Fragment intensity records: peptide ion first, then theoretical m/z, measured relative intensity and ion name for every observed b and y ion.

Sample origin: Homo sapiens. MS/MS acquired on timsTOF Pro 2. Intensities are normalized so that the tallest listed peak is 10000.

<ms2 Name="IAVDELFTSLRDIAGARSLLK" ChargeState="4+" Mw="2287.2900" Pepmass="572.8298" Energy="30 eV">
<m_z>464.801 528.266 600.365 641.350 700.423 744.473 750.946 824.481 881.023 945.544 1003.057</m_z>
<i>10000 2583 3320 3062 3210 2140 3396 4944 4170 5684 5166</i>
<assignment>"y9^2" "b5" "y11^2" "b6" "y13^2" "y7" "y14^2" "y15^2" "y16^2" "y17^2" "y18^2"</assignment>
</ms2>

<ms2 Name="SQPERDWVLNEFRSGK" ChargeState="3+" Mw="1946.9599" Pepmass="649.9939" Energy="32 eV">
<m_z>216.098 450.204 475.756 556.280 594.336 618.330 713.321 723.378 837.421 866.942 899.401 901.434 930.971 950.505 998.469 1049.574 1111.553 1235.653</m_z>
<i>2283 3804 3423 3071 4375 2065 1711 8315 3071 10000 2827 2664 3613 2336 1793 1332 1305 679</i>
<assignment>"b2" "b7^2" "y8^2" "b9^2" "y5" "y10^2" "b6" "y6" "y7" "y14^2" "b7" "b15^2" "y15^2" "y8" "b8" "y9" "b9" "y10"</assignment>
</ms2>

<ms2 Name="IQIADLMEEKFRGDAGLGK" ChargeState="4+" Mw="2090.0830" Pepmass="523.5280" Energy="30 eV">
<m_z>242.150 374.240 387.217 445.277 460.751 524.799 541.298 560.304 589.320 617.325 653.841 654.382 719.361 773.426 775.903 833.417 868.935 914.465 920.495 925.477 1048.590 1177.632 1306.675 1437.715</m_z>
<i>4658 3145 5039 5684 4697 8672 2993 3408 7158 6060 4622 3523 10000 1023 4395 4355 5796 2766 2917 5039 1970 3105 2878 1401</i>
<assignment>"b2" "y4" "y8^2" "y5" "y9^2" "y10^2" "b5" "y6" "y11^2" "y7" "y12^2" "b6" "y13^2" "y8" "y14^2" "y15^2" "y16^2" "b8" "y9" "y17^2" "y10" "y11" "y12" "y13"</assignment>
</ms2>

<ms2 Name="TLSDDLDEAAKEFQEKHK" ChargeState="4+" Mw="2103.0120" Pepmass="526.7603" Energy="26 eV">
<m_z>284.172 532.225 672.849 730.362 786.904 816.436 844.418 901.931 945.447 945.479</m_z>
<i>5962 7021 7681 8940 10000 3975 5098 3906 9800 3906</i>
<assignment>"y2" "b5" "y11^2" "y12^2" "y13^2" "y6" "y14^2" "y15^2" "y16^2" "y7"</assignment>
</ms2>